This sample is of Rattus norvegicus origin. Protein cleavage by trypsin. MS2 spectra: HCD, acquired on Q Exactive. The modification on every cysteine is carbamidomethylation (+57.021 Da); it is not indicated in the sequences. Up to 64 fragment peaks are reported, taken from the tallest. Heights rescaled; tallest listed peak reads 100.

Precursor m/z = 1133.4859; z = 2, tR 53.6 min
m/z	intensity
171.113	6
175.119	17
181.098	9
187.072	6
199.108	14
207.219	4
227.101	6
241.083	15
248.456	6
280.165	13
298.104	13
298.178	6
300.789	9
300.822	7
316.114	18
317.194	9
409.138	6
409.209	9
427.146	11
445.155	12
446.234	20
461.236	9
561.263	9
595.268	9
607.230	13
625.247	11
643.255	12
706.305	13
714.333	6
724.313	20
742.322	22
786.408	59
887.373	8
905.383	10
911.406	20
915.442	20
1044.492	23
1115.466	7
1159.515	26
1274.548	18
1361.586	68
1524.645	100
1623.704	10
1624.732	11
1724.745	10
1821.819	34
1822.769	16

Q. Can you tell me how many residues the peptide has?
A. The peptide has 20 residues.

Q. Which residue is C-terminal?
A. Arginine [R].

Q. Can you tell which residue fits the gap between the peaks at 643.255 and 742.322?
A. For a gap of 99.067, the match is valine (V), with residue mass 99.068.

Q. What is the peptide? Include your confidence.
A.
* EGEEPTVYSDDEEPKDEAAR (0.99)

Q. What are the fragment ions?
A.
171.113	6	internal PT-CO
175.119	17	y1
181.098	9	internal PT-H2O
187.072	6	b2
199.108	14	internal PT
207.219	4	?
227.101	6	internal EP
241.083	15	?
248.456	6	?
280.165	13	?
298.104	13	b3-H2O
298.178	6	?
300.789	9	?
300.822	7	?
316.114	18	b3
317.194	9	y3
409.138	6	?
409.209	9	?
427.146	11	b4-H2O
445.155	12	b4
446.234	20	y4
461.236	9	internal PTVY
561.263	9	y5
595.268	9	?
607.230	13	?
625.247	11	b6-H2O
643.255	12	b6
706.305	13	?
714.333	6	a7
724.313	20	b7-H2O
742.322	22	b7
786.408	59	y7
887.373	8	b8-H2O
905.383	10	b8
911.406	20	y16^2
915.442	20	y8
1044.492	23	y9
1115.466	7	?
1159.515	26	y10
1274.548	18	y11
1361.586	68	y12
1524.645	100	y13
1623.704	10	y14
1624.732	11	?
1724.745	10	y15
1821.819	34	y16
1822.769	16	?

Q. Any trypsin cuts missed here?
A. 1, C-terminal to K15.

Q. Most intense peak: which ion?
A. What appears at m/z 1524.645 is y13, namely the last 13 residues (YSDDEEPKDEAAR), charge 1+.

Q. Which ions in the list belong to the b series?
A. b2, b3, b4, b6, b7 and b8.